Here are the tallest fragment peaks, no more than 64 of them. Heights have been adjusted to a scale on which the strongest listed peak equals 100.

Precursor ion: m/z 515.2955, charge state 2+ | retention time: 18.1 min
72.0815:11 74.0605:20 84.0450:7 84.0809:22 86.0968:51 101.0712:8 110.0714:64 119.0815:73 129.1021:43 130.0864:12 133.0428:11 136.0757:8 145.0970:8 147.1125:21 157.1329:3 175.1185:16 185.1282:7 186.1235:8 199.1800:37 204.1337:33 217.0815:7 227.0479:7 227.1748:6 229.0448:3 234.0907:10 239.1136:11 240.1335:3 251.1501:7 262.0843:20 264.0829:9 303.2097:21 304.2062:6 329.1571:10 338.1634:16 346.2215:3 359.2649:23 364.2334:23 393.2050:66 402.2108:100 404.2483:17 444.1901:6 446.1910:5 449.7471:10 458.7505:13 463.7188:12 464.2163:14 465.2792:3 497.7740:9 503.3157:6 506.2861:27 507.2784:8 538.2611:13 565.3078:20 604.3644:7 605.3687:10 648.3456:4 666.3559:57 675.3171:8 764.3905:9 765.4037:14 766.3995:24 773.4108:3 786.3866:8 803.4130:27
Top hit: LLHTFDRK - confident
Monoisotopic mass: 1028.5767 Da
Mass error: -0.3 ppm
Explained intensity: 59%
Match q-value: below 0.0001
Measured neutral mass: 1028.576 Da
Peak assignments: y6 2+ (402.2108); y6-H2O 2+ (393.2050); imm. H (110.0714); y5 (666.3559); imm. L/I (86.0968); y1-H2O (129.1021); a2 (199.1800); prec-H2O 2+ (506.2861); y6 (803.4130); b3 (364.2334); imm. K-NH3 (84.0809); y1 (147.1125); y2 (303.2097); imm. T (74.0605); y4 (565.3078); y7 2+ (458.7505); y1-NH3 (130.0864); internal HT (239.1136); y7-H2O 2+ (449.7471); y6-NH3 (786.3866); internal LH (251.1501); b2 (227.1748); y5-H2O (648.3456); b3-H2O (346.2215); b4 (465.2792)

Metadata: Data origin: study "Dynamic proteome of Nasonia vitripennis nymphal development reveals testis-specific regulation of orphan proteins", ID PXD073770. The origin of the sample is Nasonia vitripennis. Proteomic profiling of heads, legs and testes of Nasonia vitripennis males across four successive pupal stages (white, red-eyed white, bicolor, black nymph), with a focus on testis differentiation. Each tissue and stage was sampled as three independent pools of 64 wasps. Peptides were generated by digestion with trypsin. Measured on Q Exactive HF.